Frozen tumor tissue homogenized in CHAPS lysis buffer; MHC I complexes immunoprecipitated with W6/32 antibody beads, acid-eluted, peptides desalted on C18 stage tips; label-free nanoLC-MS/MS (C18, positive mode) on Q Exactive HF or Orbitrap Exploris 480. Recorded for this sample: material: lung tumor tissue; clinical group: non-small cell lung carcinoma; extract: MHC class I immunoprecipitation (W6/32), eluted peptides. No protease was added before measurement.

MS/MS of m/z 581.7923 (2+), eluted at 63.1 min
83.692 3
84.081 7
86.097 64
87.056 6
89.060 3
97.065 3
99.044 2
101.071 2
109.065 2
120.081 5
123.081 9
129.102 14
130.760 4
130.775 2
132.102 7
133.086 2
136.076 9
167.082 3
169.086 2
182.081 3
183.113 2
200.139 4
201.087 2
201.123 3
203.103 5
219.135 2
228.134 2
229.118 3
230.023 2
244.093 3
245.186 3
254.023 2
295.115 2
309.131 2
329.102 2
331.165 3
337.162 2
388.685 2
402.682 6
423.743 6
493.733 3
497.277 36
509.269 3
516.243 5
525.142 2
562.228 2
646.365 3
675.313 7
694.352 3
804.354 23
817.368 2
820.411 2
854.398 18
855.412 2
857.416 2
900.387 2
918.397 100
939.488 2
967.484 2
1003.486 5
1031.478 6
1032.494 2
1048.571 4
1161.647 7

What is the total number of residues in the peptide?
9 residues long.

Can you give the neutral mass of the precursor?
1161.570 Da, obtained as 2 × (m/z − 1.00728).

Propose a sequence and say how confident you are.
M[+15.9949]ERELENII (0.99)

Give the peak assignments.
918.397 = b7, 86.097 = Imm-L/I, 804.354 = b6, 854.398 = b7-CH4SO, 675.313 = b5, 132.102 = y1, 402.682 = b6 2+, 1031.478 = b8, 87.056 = Imm-N, 1003.486 = a8, 516.243 = b8 2+, 200.139 = internal-NI-CO, 244.093 = internal-EN, 245.186 = y2, 228.134 = internal-NI, 900.387 = b7-H2O, 562.228 = b4, 967.484 = b8-CH4SO

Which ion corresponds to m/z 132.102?
The signal at m/z 132.102 corresponds to y1, namely the last residue (I), charge 1+.

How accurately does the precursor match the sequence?
With a calculated m/z of 581.7923, the error comes to +0.1 ppm.